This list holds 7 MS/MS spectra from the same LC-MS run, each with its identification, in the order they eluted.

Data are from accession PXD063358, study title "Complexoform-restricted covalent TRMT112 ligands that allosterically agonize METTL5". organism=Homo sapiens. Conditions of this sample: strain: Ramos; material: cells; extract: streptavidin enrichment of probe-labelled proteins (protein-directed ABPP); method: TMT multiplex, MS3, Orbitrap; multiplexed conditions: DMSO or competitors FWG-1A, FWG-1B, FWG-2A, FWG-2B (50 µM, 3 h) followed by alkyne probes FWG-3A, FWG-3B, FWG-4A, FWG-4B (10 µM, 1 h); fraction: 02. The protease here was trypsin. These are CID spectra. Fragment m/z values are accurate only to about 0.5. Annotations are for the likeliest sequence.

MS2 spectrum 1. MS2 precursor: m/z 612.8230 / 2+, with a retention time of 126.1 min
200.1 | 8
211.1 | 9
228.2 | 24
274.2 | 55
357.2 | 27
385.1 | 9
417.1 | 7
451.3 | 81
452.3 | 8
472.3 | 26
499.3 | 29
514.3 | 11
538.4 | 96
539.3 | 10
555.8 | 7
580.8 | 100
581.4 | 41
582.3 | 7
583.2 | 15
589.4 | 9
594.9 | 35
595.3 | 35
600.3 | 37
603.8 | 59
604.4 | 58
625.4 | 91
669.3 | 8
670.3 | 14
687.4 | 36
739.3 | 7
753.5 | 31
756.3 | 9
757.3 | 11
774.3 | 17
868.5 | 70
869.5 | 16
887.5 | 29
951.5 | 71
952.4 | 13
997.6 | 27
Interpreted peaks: a2 at 200.1, b2-17 at 211.1, b2 at 228.2, b3 at 357.2, y1 at 451.3, y1 iso1 at 452.3, b4 at 472.3, y6(2+) at 499.3, y2 at 538.4, y2 iso1 at 539.3, y7(2+) at 555.8, b5-17 at 583.2, b5 at 600.3, prec-18(2+) at 603.8, y3 at 625.4, b6-18 at 669.3, b6-17 at 670.3, b6 at 687.4, y4 at 753.5, b7-18 at 756.3, b7-17 at 757.3, b7 at 774.3, y5 at 868.5, y5 iso1 at 869.5, y6 at 997.6
Suggested sequence: NLEDQSSK[TMTpro], 0.99
Matched intensity: 61%
Order not shown by the fragments: none

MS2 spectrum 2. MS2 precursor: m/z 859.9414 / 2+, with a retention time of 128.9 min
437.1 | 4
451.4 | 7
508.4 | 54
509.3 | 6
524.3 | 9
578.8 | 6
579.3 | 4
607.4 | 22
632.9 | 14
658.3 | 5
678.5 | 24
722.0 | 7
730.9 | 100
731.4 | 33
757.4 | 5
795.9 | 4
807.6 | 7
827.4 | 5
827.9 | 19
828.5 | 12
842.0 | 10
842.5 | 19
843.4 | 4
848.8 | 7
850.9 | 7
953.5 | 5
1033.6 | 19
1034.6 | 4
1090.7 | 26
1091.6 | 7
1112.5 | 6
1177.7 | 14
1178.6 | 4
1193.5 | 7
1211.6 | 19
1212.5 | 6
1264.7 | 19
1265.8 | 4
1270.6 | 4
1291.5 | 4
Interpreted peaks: b4-18 at 437.1, y1 at 451.4, y2 at 508.4, y2 iso1 at 509.3, b5-18 at 524.3, y3 at 607.4, y10(2+) at 632.9, a7 at 658.3, y4 at 678.5, y12-18(2+) at 722.0, y12(2+) at 730.9, y5 at 807.6, y7 at 1033.6, y7 iso1 at 1034.6, y8 at 1090.7, y8 iso1 at 1091.6, b11 at 1112.5, y9 at 1177.7, y9 iso1 at 1178.6, b12-18 at 1193.5, b12 at 1211.6, b12 iso1 at 1212.5, y10 at 1264.7, y10 iso1 at 1265.8
Suggested sequence: EEPVSSGPEEAVGK[TMTpro], 0.99
Matched intensity: 73%
Order not shown by the fragments: P3-V4, P8-E9

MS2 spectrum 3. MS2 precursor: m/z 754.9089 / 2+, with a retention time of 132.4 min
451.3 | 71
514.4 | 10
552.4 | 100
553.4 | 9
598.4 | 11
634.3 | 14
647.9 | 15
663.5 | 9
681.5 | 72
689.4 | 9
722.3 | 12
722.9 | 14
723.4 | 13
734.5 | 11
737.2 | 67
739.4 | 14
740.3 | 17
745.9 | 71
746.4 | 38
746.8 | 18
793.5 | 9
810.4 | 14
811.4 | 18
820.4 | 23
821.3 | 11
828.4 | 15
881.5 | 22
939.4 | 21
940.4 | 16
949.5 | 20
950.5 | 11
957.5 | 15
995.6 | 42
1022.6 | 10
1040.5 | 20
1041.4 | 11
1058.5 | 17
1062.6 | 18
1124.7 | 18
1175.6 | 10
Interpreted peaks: y1 at 451.3, b5 at 514.4, y2 at 552.4, y2 iso1 at 553.4, y8(2+) at 598.4, y9(2+) at 647.9, y3 at 681.5, y4-18 at 734.5, b7-18 at 739.4, b7-17 at 740.3, prec-18(2+) at 745.9, b8-18 at 810.4, b8-17 at 811.4, b8 at 828.4, y5 at 881.5, b9-18 at 939.4, b9 at 957.5, y6 at 995.6, b10-18 at 1040.5, b10 at 1058.5, y7 at 1124.7
Suggested sequence: LTVAENEAETK[TMTpro], 0.99
Matched intensity: 64%
Order not shown by the fragments: L1-T2, E7-A8

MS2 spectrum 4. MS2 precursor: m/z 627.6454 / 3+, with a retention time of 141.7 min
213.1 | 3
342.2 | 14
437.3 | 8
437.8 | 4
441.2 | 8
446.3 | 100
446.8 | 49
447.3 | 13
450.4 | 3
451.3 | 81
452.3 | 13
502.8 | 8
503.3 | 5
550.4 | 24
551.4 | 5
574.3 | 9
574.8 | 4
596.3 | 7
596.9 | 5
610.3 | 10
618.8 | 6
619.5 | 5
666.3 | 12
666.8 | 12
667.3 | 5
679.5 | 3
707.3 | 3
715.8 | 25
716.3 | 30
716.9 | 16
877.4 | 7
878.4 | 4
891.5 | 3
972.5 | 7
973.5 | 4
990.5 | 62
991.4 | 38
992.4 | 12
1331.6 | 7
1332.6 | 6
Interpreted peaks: y5(2+) at 446.3, y1 at 451.3, y1 iso1 at 452.3, y6(2+) at 502.8, y2 at 550.4, y2 iso1 at 551.4, b13(2+) at 666.3, y3 at 679.5, b14(2+) at 715.8, b9 at 877.4, b9 iso1 at 878.4, y5 at 891.5, b10-18 at 972.5, b10-18 iso1 at 973.5, b10 at 990.5, b10 iso1 at 991.4, b13 at 1331.6, b13 iso1 at 1332.6
Suggested sequence: LASGC[Carbamidomethyl]DGSEIPDEVK[TMTpro], 0.90
Matched intensity: 64%
Order not shown by the fragments: L1-E9, P11-D12

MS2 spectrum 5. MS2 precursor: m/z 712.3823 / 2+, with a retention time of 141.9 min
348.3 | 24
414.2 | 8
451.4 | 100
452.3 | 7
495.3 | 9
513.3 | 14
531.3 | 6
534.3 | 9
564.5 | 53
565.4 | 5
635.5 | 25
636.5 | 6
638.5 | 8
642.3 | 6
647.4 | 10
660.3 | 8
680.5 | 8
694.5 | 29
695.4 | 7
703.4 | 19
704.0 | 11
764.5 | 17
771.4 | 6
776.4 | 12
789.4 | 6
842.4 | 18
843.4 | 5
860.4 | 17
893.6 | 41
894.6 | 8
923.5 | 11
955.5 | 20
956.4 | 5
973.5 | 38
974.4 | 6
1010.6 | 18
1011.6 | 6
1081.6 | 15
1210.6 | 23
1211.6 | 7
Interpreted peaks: b4-18 at 414.2, y1 at 451.4, y1 iso1 at 452.3, b5-18 at 513.3, b5 at 531.3, y2 at 564.5, y2 iso1 at 565.4, y3 at 635.5, y3 iso1 at 636.5, b6-18 at 642.3, b6 at 660.3, prec-18(2+) at 703.4, y4 at 764.5, b7-18 at 771.4, b7 at 789.4, b8-18 at 842.4, b8 at 860.4, y5 at 893.6, y5 iso1 at 894.6, b9-18 at 955.5, b9 at 973.5, b9 iso1 at 974.4
Suggested sequence: ESQSVEEALK[TMTpro], 0.99
Matched intensity: 67%
Order not shown by the fragments: E1-V5

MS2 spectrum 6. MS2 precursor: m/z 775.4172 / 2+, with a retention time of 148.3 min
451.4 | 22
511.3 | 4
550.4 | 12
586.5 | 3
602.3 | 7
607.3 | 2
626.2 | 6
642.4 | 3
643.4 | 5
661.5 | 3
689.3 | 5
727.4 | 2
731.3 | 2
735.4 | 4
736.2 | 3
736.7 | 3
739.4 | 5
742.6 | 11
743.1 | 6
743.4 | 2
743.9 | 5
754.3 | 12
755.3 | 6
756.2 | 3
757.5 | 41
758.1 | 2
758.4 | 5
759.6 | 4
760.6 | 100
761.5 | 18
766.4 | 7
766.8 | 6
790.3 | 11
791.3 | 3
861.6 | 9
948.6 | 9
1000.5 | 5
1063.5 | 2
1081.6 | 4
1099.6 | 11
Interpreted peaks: y1 at 451.4, y2 at 550.4, b5 at 602.3, b6 at 689.3, y4-18 at 742.6, y4 at 760.6, y4 iso1 at 761.5, b7 at 790.3, b7 iso1 at 791.3, y5 at 861.6, y6 at 948.6, b9 at 1000.5, b10-18 at 1081.6, b10 at 1099.6
Suggested sequence: DLEDESTPIVK[TMTpro], 0.99
Matched intensity: 61%
Order not shown by the fragments: D1-E5, P8-I9

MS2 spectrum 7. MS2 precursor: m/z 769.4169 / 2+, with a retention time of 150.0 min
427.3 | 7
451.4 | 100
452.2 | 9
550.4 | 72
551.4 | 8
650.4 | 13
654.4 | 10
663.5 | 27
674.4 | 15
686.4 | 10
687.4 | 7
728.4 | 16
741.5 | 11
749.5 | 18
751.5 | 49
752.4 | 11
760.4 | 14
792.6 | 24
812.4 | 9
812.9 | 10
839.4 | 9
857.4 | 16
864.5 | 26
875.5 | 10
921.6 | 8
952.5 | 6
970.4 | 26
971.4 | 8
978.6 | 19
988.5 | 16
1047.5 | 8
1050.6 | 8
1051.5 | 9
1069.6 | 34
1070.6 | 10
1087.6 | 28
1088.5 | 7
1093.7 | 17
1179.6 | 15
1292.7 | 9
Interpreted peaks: b4-18 at 427.3, y1 at 451.4, y1 iso1 at 452.2, y2 at 550.4, y2 iso1 at 551.4, y9(2+) at 654.4, y3 at 663.5, b7-18 at 728.4, prec-18(2+) at 760.4, y4 at 792.6, b8-18 at 857.4, b8 at 875.5, y5 at 921.6, b9-18 at 970.4, b9-18 iso1 at 971.4, y6 at 978.6, b9 at 988.5, b10-18 at 1069.6, b10-18 iso1 at 1070.6, b10 at 1087.6, b10 iso1 at 1088.5, y7 at 1093.7
Suggested sequence: ETTIDGEELVK[TMTpro], 0.99
Matched intensity: 67%
Order not shown by the fragments: E1-T2, T3-I4